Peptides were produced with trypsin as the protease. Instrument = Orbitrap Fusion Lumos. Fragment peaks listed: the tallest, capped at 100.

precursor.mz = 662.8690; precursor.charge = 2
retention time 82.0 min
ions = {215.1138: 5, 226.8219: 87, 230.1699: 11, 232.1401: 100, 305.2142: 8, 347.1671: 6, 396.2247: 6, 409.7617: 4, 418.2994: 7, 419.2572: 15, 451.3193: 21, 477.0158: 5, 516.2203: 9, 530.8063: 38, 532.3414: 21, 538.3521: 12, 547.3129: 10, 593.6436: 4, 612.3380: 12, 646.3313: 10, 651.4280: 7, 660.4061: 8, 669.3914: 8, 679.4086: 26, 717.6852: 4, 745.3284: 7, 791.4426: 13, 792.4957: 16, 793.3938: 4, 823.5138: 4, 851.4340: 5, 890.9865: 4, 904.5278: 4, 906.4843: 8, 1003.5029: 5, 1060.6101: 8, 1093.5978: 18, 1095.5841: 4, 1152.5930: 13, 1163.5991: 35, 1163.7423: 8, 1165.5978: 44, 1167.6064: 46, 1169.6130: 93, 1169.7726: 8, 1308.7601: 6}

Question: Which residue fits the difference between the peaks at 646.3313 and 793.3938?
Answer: Difference 147.0625, in line with phenylalanine (F) (residue mass 147.0684).

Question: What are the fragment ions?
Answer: {"y2-NH3": 215.1138, "y2": 232.1401, "cleaved tag": 305.2142, "y3": 347.1671, "b1": 419.2572, "y4-NH3": 516.2203, "b2": 532.3414, "y5": 646.3313, "b3": 679.4086, "b4": 792.4957, "y6": 793.3938, "y7": 906.4843, "b6": 1093.5978}

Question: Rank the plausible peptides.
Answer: (tmtpro)-NLFLWDGR
P(correct): 0.99